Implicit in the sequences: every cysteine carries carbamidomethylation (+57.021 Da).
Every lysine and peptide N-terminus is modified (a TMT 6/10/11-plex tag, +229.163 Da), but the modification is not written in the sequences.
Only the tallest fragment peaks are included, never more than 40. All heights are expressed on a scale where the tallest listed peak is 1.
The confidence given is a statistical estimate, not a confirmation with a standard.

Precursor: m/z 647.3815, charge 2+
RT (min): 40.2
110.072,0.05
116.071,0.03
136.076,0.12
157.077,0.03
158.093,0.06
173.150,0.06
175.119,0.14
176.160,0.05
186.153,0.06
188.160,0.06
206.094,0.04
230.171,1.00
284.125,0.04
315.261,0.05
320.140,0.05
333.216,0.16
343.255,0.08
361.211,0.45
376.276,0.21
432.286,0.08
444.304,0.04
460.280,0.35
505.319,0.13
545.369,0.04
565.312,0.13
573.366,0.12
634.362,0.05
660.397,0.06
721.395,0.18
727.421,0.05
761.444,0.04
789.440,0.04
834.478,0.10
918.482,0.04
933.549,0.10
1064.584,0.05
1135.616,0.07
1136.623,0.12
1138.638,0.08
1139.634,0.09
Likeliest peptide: MVISEEK
Confidence: 99%
Molecular formula: C51[13C]8H102N10[15N]2O17S; Share of listed intensity explained: 67%; Backbone bonds with an ion: 6 of 6; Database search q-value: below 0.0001; Protein match: Titin (Ttn, A2ASS6); Protein positions: 10126-10132; Protein's organism: Mus musculus; Measured neutral mass: 1292.748 Da; Order taken from the database: none
Explained peaks:
- tag ion, 230.171
- a1, 333.216
- b1, 361.211
- y1, 376.276
- a2, 432.286
- b2, 460.280
- y2, 505.319
- a3, 545.369
- b3, 573.366
- y3, 634.362
- b4, 660.397
- y4, 721.395
- a5, 761.444
- b5, 789.440
- y5, 834.478
- b6, 918.482
- y6, 933.549

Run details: Organism(s): Mus musculus. The digestion used trypsin. Instrument | Q Exactive HF.